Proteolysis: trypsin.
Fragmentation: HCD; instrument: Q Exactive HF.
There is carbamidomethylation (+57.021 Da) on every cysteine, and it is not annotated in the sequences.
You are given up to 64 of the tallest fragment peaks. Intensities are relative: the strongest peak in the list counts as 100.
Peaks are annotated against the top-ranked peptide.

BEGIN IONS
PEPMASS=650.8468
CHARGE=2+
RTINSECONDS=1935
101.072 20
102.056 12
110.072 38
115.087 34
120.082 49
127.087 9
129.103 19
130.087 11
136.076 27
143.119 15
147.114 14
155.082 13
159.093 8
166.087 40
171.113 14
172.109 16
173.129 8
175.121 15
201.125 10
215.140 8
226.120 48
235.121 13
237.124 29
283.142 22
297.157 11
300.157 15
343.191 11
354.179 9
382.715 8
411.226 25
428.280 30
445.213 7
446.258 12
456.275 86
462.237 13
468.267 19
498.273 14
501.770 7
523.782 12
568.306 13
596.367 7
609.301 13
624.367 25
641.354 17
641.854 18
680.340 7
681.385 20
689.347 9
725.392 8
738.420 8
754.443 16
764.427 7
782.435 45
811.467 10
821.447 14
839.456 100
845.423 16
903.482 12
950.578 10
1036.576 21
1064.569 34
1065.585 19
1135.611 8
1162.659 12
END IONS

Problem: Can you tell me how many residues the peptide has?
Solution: Its length is 12 residues.

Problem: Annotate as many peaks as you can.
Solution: {"y1 +F": 166.087, "y2 +A": 237.124, "y4 +PQ": 462.237, "y9": 845.423, "b2 +RW": 343.191, "b3 +L": 456.275, "b5 +PA": 624.367, "b6 +G": 681.385, "b7 +T": 782.435, "b8 +G": 839.456, "b10 +PQ": 1064.569, "b11 +A": 1135.611, "b11²⁺": 568.306, "y4-NH3": 445.213, "b7-H2O": 764.427, "b7-H2O²⁺": 382.715, "b8-H2O": 821.447, "b8-H2O²⁺": 411.226, "b10-H2O²⁺": 523.782, "a3": 428.280, "a5": 596.367, "a7": 754.443, "a8": 811.467, "a10": 1036.576, "int(GP-CO)": 127.087, "int(GP)": 155.082, "int(PQ)": 226.120, "int(GPQ)": 283.142, "int(PQA)": 297.157, "int(GPQA)": 354.179, "int(WLPA)": 468.267, "imm Q": 101.072, "imm F": 120.082, "imm W": 159.093}

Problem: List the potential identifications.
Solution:
* RWLPAGTGPQAF | 0.99

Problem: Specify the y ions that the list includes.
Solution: y1, y2, y4 and y9.

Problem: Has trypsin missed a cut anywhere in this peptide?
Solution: Cleavage was missed after R1, for a total of 1.

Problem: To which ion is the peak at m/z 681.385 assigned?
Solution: What appears at m/z 681.385 is b6, namely the first 6 residues (RWLPAG), charge 1+.